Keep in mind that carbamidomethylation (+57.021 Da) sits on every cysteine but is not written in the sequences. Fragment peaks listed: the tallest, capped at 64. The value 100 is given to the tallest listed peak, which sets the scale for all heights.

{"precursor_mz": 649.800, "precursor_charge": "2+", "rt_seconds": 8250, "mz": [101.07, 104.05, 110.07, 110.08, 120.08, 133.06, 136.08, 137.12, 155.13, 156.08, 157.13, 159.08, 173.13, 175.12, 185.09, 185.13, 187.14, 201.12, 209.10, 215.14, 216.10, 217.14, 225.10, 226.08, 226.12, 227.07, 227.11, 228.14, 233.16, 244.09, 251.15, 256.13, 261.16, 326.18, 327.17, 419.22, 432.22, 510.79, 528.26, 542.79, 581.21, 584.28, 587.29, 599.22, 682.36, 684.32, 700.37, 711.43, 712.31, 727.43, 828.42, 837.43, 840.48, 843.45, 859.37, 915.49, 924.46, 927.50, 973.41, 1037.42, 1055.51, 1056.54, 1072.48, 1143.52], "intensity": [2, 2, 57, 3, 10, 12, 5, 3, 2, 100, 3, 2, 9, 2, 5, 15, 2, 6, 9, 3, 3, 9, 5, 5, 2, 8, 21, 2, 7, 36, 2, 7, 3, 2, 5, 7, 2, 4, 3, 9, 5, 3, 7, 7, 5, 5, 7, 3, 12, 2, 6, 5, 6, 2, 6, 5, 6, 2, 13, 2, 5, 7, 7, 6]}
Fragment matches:
imm Q	101.07
imm M	104.05
imm H	110.07
imm F	120.08
y1+	156.08
a2+	216.10
SH internal	225.10
b2-H2O+	226.08
b2-NH3+	227.07
y2+	227.11
LF-CO internal	233.16
b2+	244.09
HL internal	251.15
LF internal	261.16
y3+	326.18
y7++	419.22
FNVA internal	432.22
y9++	528.26
b5-H2O+	581.21
y5+	587.29
b5+	599.22
y6+	700.37
b6+	712.31
y7+	837.43
b7+	859.37
y8+	924.46
b8+	973.41
y9+	1055.51
b9+	1072.48
b10+	1143.52
Sequence: DQMSHLFNVAH
Posterior probability: 0.99
Runners-up: n/a
Modifications: none
Elemental formula: C56H83N17O17S
From protein: Multifunctional protein CAD (CAD, P27708)
Organism: Homo sapiens
Order taken from the database: D1-Q2

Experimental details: This one is from Homo sapiens. Fragmentation: HCD.